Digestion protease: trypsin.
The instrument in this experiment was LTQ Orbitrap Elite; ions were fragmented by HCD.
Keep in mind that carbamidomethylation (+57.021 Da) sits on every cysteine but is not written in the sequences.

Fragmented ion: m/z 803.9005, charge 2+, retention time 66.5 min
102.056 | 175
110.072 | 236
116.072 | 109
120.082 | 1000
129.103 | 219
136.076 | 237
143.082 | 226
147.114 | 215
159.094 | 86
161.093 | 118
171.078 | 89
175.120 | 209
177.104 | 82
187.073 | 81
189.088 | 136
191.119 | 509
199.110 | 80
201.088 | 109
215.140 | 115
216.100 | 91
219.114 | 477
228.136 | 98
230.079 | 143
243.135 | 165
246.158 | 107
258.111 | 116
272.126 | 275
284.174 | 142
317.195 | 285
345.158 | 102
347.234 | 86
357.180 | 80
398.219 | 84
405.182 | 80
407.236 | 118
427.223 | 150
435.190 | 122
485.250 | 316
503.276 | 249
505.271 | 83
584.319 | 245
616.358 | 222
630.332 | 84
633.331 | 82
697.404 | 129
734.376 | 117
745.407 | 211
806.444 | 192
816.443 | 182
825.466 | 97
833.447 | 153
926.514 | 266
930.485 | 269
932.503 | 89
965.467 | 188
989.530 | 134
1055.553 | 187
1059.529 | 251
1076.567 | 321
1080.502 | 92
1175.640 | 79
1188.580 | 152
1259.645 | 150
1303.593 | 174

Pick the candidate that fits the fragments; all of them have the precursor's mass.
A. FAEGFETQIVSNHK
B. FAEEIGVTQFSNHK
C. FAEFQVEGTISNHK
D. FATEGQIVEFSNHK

A: FAEGFETQIVSNHK.

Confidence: confident, 99%
Fragment ions:
147.114: y1
284.174: y2
398.219: y3
485.250: y4
584.319: y5
697.404: y6
825.466: y7
926.514: y8
1055.553: y9
1259.645: y11
630.332: y11(2+)
219.114: b2
405.182: b4
129.103: y1-H2O
191.119: a2
258.111: internal AEG
435.190: internal GFET
102.056: immonium E
110.072: immonium H
120.082: immonium F